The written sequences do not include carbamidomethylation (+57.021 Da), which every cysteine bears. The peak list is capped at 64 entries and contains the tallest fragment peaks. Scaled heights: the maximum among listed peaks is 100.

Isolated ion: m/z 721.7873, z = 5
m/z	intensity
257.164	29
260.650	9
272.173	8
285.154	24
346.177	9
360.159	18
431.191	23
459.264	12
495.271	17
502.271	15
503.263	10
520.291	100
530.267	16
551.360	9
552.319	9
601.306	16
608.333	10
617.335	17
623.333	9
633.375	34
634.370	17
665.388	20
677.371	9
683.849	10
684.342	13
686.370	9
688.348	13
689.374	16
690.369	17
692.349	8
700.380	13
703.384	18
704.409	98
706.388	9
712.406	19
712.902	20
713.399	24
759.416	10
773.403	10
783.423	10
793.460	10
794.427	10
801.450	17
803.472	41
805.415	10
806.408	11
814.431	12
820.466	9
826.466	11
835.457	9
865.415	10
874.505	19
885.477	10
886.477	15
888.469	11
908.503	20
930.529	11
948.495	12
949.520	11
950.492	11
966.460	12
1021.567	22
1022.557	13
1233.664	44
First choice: GGAVPIGIGIGNADITEM(ox)QTISFIPDFAVAIPTFR
Match confidence: good
Other contenders: -
Theoretical neutral mass: 3603.8647 Da
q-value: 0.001
Protein match: Collagen alpha-3(VI) chain (COL6A3, P12111)
Residues: 1158-1192
Protein's organism: Homo sapiens
Order taken from the database: G1-V4, P5-G7, G9-I24, P25-D26, P32-R35
Explained peaks: y(4) 520.291, y(4)^2+ 260.650, y(5) +I 633.375, y(6) +A 704.409, y(7) +V 803.472, y(8) +A 874.505, y(9) +F 1021.567, y(11) +PD 1233.664, y(11)^2+ 617.335, b(4) 285.154, b(7) +PIG 552.319, b(8) +I 665.388, y(4)-H2O 502.271, y(4)-NH3 503.263, y(11)-H2O^2+ 608.333, int. PTF 346.177, int. PDF 360.159, int. PDFA 431.191

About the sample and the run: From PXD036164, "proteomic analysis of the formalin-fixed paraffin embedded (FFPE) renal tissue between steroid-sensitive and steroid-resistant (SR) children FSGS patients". Taxon: Homo sapiens. Recorded for this sample: material: kidney biopsy, formalin-fixed paraffin-embedded; clinical group: focal segmental glomerulosclerosis (children). The digest was prepared with trypsin. Acquisition: HCD on Q Exactive HF.